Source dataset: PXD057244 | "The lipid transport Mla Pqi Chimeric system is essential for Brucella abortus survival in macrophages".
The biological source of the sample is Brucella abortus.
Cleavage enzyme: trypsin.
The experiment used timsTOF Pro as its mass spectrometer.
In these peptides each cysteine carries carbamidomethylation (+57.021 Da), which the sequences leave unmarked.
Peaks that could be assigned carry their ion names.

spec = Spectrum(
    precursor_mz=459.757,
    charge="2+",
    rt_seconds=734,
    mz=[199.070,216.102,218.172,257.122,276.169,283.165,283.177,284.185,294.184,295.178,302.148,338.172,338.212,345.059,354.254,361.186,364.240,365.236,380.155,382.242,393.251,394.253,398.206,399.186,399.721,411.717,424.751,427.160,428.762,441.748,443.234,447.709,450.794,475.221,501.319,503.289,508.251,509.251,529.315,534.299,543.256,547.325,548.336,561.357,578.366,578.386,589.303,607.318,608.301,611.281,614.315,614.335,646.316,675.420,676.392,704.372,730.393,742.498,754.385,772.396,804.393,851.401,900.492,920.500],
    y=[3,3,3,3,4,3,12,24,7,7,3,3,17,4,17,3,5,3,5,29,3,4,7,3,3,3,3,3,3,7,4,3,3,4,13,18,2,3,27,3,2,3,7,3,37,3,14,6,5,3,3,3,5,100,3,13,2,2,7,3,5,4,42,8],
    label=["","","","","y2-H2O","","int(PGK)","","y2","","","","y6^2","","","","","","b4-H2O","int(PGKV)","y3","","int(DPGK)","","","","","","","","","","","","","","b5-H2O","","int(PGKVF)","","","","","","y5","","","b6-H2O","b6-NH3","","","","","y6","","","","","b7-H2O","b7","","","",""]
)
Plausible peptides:
- QDPGKVFK 99%
Mods: none
Formula: C42H67N11O12
Calculated monoisotopic mass: 917.4971 Da
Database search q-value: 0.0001
Source protein: Large ribosomal subunit protein uL3 (rplC, Q57CQ8)
Location: 151-158
Taxon: Brucella abortus
Stretches of unproven order: Q1-D2, G4-K5